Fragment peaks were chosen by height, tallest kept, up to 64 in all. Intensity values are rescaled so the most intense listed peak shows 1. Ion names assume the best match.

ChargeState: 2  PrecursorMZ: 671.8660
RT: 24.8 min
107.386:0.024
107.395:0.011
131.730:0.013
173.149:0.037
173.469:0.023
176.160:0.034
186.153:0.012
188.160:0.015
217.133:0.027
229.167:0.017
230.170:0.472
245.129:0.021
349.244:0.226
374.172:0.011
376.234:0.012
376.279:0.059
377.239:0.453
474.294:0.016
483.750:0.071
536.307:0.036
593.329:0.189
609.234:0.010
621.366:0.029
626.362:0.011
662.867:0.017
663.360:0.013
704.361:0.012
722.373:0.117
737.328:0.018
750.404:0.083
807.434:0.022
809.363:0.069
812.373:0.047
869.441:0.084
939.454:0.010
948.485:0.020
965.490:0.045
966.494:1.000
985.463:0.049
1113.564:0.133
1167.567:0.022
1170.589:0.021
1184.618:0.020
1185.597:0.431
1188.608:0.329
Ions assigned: 376.279 y1+ +K[+229.1629]; 536.307 y2+ +C[+57.0215]; 593.329 y3+ +G; 722.373 y4+ +E; 869.441 y5+ +F; 966.494 y6+ +P; 483.750 y6++; 377.239 b1+ +[+229.1629]-F; 474.294 b2+ +P; 621.366 b3+ +F; 750.404 b4+ +E; 807.434 b5+ +G; 704.361 y4-H2O+; 948.485 y6-H2O+; 349.244 a1+; 662.867 parent-H2O++; 663.360 parent-NH3++; 217.133 internal PF-CO; 245.129 internal PF; 374.172 internal PFE; 230.170 cleaved tag
Proposed sequence: [+229.1629]-FPFEGC[+57.0215]K[+229.1629] [near certain, 99%]
Modifications: a TMT 6/10/11-plex tag on the N-terminus, carbamidomethylation on C6 and a TMT 6/10/11-plex tag on K7; Monoisotopic mass: 1341.7157 Da; Mass error: +1.3 ppm; Explained intensity: 68%; Cleavages seen: 6 of 6; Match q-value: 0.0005; Species: Chlamydomonas reinhardtii; Measured neutral mass: 1341.717 Da; Residues the ladder does not order: none

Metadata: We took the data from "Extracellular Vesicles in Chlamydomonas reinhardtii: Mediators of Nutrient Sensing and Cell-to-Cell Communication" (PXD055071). Taxon: Chlamydomonas reinhardtii. Sample details: material: extracellular vesicles from culture medium. The enzyme used for digestion was trypsin. Instrument: Orbitrap Fusion (fragmentation by HCD).